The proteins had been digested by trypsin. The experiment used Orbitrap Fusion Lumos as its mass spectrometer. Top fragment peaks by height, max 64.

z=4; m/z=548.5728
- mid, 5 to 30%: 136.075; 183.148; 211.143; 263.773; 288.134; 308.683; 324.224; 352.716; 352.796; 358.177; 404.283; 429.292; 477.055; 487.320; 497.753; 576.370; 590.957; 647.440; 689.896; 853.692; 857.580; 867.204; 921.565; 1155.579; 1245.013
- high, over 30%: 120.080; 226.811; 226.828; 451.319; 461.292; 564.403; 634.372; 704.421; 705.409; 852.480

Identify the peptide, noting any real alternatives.
* (tmtpro)-VTEAFFSALPLM(ox)LK(tmtpro), 99%

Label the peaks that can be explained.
{"705.41": "b4", "634.37": "b3", "120.08": "imm(F)", "451.32": "y1", "564.40": "y2", "461.29": "y5^2+", "852.48": "b5", "857.58": "y5-CH4SO", "358.18": "int PLM(ox)", "429.29": "y5-CH4SO^2+", "404.28": "b1", "487.32": "b2-H2O", "183.15": "int LP-CO", "647.44": "y3-CH4SO", "211.14": "int LP"}